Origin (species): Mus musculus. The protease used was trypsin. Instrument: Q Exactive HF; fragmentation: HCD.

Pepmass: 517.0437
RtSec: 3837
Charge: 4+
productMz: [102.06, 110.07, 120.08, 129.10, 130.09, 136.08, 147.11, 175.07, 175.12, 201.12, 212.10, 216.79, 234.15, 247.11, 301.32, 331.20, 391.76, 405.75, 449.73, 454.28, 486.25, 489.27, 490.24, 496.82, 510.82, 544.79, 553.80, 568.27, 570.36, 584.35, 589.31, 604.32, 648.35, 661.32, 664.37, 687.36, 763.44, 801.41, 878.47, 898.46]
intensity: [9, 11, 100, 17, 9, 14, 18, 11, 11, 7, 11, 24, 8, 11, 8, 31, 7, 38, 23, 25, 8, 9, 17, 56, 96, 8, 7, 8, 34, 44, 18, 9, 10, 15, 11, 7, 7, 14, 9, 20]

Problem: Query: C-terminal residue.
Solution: The residue is lysine (K).

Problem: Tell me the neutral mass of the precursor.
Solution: Taking the proton mass 1.00728 off the m/z and then multiplying by 4 gives 2064.146 Da.

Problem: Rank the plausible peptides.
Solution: VRRTTPVPLFPNENLPSK
Chance of being right: 0.99

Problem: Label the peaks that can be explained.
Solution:
102.06: imm. E
120.08: b2-NH3(2+)
129.10: y1-H2O
130.09: y1-NH3
147.11: y1
212.10: internal PN
234.15: y2
331.20: y3
405.75: b7(2+)
449.73: y8(2+)
454.28: b8(2+)
510.82: b9(2+)
568.27: internal PNENL
584.35: b10(2+)
687.36: y6
801.41: y7
898.46: y8

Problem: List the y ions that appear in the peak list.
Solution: y1, y2, y3, y6, y7 and y8.

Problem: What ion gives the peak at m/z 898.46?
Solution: m/z 898.46 is labelled y8, which refers to the last 8 residues (PNENLPSK), charge 1+.

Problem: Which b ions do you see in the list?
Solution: b7, b8, b9 and b10.